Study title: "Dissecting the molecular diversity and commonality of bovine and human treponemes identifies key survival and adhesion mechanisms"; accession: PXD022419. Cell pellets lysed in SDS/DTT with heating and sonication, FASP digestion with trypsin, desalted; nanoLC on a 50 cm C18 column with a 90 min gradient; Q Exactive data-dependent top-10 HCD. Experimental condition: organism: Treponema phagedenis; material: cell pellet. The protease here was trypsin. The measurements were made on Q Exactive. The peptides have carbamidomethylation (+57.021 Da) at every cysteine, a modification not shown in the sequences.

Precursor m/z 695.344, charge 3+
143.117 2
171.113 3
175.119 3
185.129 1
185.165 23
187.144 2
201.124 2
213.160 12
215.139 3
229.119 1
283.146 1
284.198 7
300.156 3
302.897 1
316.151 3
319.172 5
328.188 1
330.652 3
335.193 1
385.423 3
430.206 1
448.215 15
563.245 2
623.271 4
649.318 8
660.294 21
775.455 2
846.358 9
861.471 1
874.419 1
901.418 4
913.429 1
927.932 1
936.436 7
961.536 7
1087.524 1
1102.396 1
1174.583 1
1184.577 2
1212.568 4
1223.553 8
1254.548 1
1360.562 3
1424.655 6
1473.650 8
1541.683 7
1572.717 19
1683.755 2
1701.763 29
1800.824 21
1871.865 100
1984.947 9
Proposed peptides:
1. VIAVEVLDYTLGEPDESGR + a sodium ion in place of a proton (+21.982 Da) (site open) (confidence 90%)
Protein match: NADPH-dependent glutamate synthase (sudA, A0A0B7GTF1); Observed mass: 2083.010 Da
Fragment ions:
mz,ion
143.117,internal AV-CO
171.113,internal AV
175.119,y1
185.129,internal IA
185.165,a2
187.144,internal TL-CO
201.124,internal VE-CO
213.160,b2
215.139,internal TL
229.119,internal VE
284.198,b3
300.156,internal AVE
319.172,y3
328.188,internal VEV
330.652,y6²⁺
430.206,y4-H2O
448.215,y4
563.245,y5
660.294,y6
846.358,y8
861.471,b8
936.436,y17²⁺
1223.553,y11
1360.562,y12
1473.650,y13
1572.717,y14
1683.755,y15-H2O
1701.763,y15
1800.824,y16
1871.865,y17
1984.947,y18